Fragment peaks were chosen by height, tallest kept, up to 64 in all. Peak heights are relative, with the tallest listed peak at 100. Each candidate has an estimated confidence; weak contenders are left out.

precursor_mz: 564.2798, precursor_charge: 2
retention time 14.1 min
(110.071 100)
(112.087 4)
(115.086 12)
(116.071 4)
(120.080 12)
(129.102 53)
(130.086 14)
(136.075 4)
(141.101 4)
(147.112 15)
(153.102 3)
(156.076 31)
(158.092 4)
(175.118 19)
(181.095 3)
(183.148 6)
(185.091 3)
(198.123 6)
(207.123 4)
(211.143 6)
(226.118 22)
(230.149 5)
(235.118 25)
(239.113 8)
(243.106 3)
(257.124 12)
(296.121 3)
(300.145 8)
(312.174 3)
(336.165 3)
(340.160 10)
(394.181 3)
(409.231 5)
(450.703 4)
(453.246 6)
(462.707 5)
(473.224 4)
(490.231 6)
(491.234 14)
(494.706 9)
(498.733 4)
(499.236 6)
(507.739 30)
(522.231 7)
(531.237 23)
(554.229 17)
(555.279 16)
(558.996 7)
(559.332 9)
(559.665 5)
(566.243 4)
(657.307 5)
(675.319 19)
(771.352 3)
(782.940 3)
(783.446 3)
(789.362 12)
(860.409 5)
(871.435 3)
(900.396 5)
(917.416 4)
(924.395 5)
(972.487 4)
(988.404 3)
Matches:
1) IPQNPSPHTH (very strong, 99%)
Mods: none | Monoisotopic mass: 1126.5520 Da | Explained intensity: 56% | Source protein: AT-rich interactive domain-containing protein 2 (ARID2, Q68CP9) | Species: Homo sapiens
Peak labels: y1 = 156.076, y2 = 257.124, y3 = 394.181, y4 = 491.234, y6 = 675.319, y7 = 789.362, y8 = 917.416, y9(2+) = 507.739, b2 = 211.143, b4 = 453.246, b8 = 871.435, b9 = 972.487, y2-18 = 239.113, y4-18 = 473.224, y6-18 = 657.307, y7-18 = 771.352, y8-17 = 900.396, y8-17(2+) = 450.703, y9-18(2+) = 498.733, a2 = 183.148, parent-18(2+) = 555.279, int(PS) = 185.091, int(PQ-28) = 198.123, int(PH-28) = 207.123, int(PQ) = 226.118, int(PH) = 235.118, int(QN) = 243.106, int(PHT) = 336.165, int(PQN) = 340.160, imm. H = 110.071

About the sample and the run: organism=Homo sapiens. Sample details: strain: Expi293F; material: purified recombinant PBAF complex bound to acetylated nucleosome; treatment: DSS cross-linking with ADP-BeF3. Proteins were subjected to digestion with trypsin. The mass spectrometer used was Q Exactive, with HCD as the fragmentation method.